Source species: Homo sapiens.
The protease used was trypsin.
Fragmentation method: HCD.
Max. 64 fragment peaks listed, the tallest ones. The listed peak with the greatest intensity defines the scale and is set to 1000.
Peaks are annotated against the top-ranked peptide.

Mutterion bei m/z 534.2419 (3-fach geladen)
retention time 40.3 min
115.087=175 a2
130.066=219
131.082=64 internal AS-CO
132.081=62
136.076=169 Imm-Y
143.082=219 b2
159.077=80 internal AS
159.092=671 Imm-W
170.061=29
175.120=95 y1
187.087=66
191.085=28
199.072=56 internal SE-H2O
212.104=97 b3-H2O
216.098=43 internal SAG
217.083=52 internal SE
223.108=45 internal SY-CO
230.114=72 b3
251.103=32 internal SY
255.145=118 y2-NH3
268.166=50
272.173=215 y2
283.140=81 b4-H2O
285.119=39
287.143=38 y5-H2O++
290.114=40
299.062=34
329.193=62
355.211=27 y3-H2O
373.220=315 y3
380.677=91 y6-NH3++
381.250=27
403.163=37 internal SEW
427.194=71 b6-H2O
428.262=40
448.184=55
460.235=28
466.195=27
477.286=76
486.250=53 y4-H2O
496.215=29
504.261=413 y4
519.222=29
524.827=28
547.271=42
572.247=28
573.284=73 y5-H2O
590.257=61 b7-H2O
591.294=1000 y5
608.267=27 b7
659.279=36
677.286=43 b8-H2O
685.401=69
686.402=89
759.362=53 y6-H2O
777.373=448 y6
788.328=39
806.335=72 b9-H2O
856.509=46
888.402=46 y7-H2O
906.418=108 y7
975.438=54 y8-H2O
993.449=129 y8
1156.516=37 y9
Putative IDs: {"AASAGSYSEWSMTPR": 0.99}
Molecular formula: C68H101N19O24S | Error: +3.2 ppm | Matched intensity: 81% | Backbone bonds with an ion: 11 of 14 | Protein's organism: Homo sapiens | Neutral mass: 1599.704 Da